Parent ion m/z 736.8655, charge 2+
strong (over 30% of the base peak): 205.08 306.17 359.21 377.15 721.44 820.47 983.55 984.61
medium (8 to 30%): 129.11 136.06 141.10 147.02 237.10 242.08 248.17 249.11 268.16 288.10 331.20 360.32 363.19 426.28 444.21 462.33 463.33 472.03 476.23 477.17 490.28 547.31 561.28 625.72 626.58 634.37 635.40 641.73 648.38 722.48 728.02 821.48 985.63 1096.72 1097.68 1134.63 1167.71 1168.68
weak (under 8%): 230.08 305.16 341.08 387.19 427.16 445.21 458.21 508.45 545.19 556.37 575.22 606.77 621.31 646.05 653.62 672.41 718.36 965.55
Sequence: M[Oxidation]GTAIYVSSAIDTK
Est. probability: 99%
Mods: oxidation on M1; Chemical formula: C63H105N15O23S; Precursor mass error: -4.3 ppm; Share of listed intensity explained: 67%; Bond coverage: 12 of 13; Protein: cellulase (Ccel_1101, B8HZW0); Location: 180-193; Organism: Ruminiclostridium cellulolyticum; Measured neutral mass: 1471.716 Da
Peak labels: {"y1 +K": 147.02, "y2 +T": 248.17, "y3 +D": 363.19, "y4 +I": 476.23, "y5 +A": 547.31, "y6 +S": 634.37, "y7 +S": 721.44, "y8 +V": 820.47, "y9 +Y": 983.55, "y10 +I": 1096.72, "y11 +A": 1167.71, "b2 +M[Oxidation]G": 205.08, "b3 +T": 306.17, "b4 +A": 377.15, "b5 +I": 490.28, "y1-18": 129.11, "y2-18": 230.08, "y4-18": 458.21, "y9-18": 965.55, "b3-18": 288.10, "b4-18": 359.21, "a5": 462.33, "precursor-18^2": 728.02, "imm. Y": 136.06, "b4-18 iso1": 360.32, "y7 iso1": 722.48, "y8 iso1": 821.48, "y9 iso1": 984.61, "y10 iso1": 1097.68}

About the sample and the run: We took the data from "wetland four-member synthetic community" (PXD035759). Sample details: organism: Ruminiclostridium cellulolyticum + Desulfovibrio vulgaris + Methanospirillum hungatei + Methanosaeta concilii; strain: H10 + Hildenborough + JF-1 + GP6; material: cells (quad-culture cell pellet); medium: modified VM medium with 10 g/L cellulose. Proteins were proteolysed with trypsin. Instrument: LTQ Orbitrap Elite, HCD. Low-resolution MS/MS; allow 0.5 m/z on fragment masses.